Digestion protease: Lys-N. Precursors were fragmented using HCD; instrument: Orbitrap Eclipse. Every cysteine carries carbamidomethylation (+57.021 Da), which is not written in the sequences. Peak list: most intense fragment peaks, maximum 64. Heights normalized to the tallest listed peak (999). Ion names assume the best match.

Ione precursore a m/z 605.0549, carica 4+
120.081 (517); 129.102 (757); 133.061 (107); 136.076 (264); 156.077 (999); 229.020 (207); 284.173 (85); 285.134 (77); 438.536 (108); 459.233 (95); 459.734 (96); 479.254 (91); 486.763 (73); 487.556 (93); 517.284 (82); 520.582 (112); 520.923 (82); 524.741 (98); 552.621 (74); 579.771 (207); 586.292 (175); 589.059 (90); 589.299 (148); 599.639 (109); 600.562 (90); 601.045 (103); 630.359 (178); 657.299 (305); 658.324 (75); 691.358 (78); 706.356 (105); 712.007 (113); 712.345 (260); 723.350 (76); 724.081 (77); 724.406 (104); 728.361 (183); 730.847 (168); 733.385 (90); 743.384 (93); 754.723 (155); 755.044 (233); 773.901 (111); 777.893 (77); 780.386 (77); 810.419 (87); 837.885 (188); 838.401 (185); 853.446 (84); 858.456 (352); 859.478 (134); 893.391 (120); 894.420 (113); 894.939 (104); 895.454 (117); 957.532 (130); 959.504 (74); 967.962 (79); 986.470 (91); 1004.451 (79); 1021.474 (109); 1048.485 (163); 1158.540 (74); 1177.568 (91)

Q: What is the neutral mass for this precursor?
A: Computed: 2416.190 Da. Method: (m/z − 1.00728) × 4.

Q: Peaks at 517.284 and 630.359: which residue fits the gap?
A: Peak-to-peak difference 113.075; matches leucine or isoleucine (L/I), residue mass 113.084.

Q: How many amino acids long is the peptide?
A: Residue count: 21.

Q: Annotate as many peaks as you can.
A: 156.077 is y1 +H | 284.173 is y2 +K | 1048.485 is y9 | 524.741 is y9++ | 657.299 is y11++ +HQ | 438.536 is y11+++ | 730.847 is y12++ +F | 487.556 is y12+++ | 780.386 is y13++ +V | 520.582 is y13+++ | 837.885 is y14++ +D | 894.420 is y15++ +I | 986.470 is y17++ +AL | 517.284 is b5 | 630.359 is b6 +L | 957.532 is b9 +IDV | 810.419 is b14++ | 712.007 is b19+++ | 754.723 is b20+++ +K | 723.350 is y6-H2O | 1158.540 is y10-H2O | 579.771 is y10-H2O++ | 589.059 is prec-CH4SO++++ | 600.562 is prec-H2O++++ | 285.134 is FH internal | 120.081 is immonium F | 136.076 is immonium Y | 712.345 is b19+++ 13C

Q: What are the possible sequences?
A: KAM[Oxidation]VALIDVFHQYSGREGDKH [0.99]

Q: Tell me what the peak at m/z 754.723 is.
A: The peak at m/z 754.723 is assigned to b20+++, which represents the first 20 residues (KAMVALIDVFHQYSGREGDK), charge 3+.

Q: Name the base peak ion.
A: m/z 156.077 = y1; the last residue (H), charge 1+.